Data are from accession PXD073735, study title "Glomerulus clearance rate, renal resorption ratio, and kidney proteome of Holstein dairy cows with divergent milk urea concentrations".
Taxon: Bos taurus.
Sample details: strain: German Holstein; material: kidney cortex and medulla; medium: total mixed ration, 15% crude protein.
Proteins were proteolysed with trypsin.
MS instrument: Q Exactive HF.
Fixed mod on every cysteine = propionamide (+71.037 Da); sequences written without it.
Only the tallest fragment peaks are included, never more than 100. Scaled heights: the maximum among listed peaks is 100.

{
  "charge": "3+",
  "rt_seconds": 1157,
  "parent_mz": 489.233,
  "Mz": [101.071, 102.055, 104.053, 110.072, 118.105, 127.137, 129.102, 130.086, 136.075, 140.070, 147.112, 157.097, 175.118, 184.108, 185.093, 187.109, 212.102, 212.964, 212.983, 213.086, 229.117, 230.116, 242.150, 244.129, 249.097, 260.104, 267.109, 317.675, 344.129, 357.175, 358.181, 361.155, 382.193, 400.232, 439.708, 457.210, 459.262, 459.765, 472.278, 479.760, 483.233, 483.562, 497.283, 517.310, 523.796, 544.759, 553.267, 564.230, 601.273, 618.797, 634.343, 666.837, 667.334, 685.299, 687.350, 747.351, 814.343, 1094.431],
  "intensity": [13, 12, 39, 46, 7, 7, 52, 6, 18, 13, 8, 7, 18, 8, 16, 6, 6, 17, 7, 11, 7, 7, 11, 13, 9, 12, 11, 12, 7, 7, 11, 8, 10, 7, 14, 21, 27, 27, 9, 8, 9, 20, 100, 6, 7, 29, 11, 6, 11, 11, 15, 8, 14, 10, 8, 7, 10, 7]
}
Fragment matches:
a1+: 101.071
imm E: 102.055
imm M: 104.053
imm H: 110.072
b2-H2O+: 212.102
b2-NH3+: 213.086
b2+: 230.116
y2+: 244.129
int. EH-H2O: 249.097
int. EH: 267.109
y5++: 317.675
b3-NH3+: 344.129
b3+: 361.155
y6++: 382.193
y3+: 400.232
y7++: 439.708
parent-H2O+++: 483.233
parent-NH3+++: 483.562
y4+: 497.283
y9-NH3++: 544.759
y9++: 553.267
y10++: 618.797
y5+: 634.343
b6-H2O+: 685.299
b7-H2O+: 814.343
Suggested sequence: QTMQVDEHPRPQ (0.99)
Mods: none
Intensity explained: 52%
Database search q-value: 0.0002
Source protein: 3-ketoacyl-CoA thiolase, mitochondrial (ACAA2, Q3T0R7)
Residues: 215-226
Peptide ends: one end was not made by the enzyme